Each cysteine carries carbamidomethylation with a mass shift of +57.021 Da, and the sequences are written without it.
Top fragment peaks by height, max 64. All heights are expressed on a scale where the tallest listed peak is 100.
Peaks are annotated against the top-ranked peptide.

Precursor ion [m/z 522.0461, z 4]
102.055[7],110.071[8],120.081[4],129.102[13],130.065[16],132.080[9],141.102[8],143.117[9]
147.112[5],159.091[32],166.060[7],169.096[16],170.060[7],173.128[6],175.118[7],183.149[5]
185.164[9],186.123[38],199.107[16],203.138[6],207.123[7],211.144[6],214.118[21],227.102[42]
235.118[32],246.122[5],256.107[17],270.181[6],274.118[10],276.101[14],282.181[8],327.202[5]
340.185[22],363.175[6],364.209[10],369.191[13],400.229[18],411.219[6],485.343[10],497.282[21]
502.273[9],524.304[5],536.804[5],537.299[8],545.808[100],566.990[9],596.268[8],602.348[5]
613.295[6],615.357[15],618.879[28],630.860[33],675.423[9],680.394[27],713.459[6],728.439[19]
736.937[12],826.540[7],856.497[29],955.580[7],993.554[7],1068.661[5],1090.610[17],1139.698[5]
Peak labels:
- y1 +R, 175.118
- y3 +PQ, 400.229
- y5 +SK, 615.357
- y6 +L, 728.439
- y7 +Q, 856.497
- y8 +H, 993.554
- y8++, 497.282
- y9 +P, 1090.610
- y9++, 545.808
- y9+++, 364.209
- y10++ +I, 602.348
- y11++ +G, 630.860
- y12++ +V, 680.394
- y13++ +I, 736.937
- y15+++ +PE, 566.990
- b2 +WS, 274.118
- b5 +LPE, 613.295
- y9-H2O++, 536.804
- y9-NH3++, 537.299
- b2-H2O, 256.107
- b3-H2O, 369.191
- a2, 246.122
- internal LP-CO, 183.149
- internal PE-CO, 199.107
- internal PH-CO, 207.123
- internal LP, 211.144
- internal PE, 227.102
- internal PH, 235.118
- internal IVG, 270.181
- internal LPE, 340.185
- internal PHQ, 363.175
- E immonium, 102.055
- H immonium, 110.071
- W immonium, 159.091
Match: WSLPEIVGIPHQLSKPQR
Conf.: near certain, 99%
Molecular formula: C96H153N27O25 | Theoretical neutral mass: 2084.1531 Da | Precursor error: +1.1 ppm | Bond coverage: 13 of 17 | From protein: Leucine-rich repeat-containing protein 37B (LRRC37B, Q96QE4)

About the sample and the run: The origin of the sample is Homo sapiens. Sample details: material: ejaculated spermatozoa. The protease used was trypsin. Fragmentation was carried out by HCD.